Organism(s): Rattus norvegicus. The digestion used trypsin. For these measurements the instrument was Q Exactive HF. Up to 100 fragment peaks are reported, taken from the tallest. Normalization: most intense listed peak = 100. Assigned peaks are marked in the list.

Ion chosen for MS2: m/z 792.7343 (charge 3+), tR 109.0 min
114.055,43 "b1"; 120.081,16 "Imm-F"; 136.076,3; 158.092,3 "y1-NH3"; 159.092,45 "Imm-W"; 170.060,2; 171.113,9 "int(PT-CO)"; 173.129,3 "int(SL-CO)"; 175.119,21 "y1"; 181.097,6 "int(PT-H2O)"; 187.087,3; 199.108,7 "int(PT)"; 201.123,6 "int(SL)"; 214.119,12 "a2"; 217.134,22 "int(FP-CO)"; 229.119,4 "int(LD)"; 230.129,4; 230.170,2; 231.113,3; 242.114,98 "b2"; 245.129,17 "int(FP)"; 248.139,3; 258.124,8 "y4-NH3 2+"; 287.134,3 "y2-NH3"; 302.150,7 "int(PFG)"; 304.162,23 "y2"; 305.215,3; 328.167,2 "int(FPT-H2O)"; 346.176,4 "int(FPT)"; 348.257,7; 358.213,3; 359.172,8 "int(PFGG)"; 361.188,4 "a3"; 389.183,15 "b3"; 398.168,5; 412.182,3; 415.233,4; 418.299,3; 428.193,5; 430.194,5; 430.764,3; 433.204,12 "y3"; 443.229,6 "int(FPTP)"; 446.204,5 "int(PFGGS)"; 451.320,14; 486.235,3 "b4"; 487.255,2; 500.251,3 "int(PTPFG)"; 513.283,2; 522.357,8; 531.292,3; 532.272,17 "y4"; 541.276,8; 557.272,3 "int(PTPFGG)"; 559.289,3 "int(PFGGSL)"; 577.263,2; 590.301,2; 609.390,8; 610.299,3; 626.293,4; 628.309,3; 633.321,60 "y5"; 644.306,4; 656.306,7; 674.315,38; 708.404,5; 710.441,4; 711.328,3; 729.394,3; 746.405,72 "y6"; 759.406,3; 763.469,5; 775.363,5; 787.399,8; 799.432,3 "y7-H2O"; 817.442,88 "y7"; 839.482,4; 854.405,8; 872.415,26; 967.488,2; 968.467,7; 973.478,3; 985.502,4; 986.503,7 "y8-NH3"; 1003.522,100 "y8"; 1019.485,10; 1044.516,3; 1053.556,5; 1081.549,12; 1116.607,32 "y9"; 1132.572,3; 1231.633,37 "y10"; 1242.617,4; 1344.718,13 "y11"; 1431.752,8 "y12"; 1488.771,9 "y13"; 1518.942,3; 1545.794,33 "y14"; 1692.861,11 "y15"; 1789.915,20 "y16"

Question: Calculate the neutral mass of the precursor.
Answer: Multiplying (m/z − 1.00728) by 3 gives a neutral mass of 2375.181 Da.

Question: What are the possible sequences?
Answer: [Acetyl]-AQFPTPFGGSLDIWAITVEER
Chance of being right: 0.99
Runners-up: none found

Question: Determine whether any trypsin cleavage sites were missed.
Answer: Missed cleavages: none.

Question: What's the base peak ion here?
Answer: Ion y8 is the peak at m/z 1003.522: the last 8 residues (WAITVEER), charge 1+.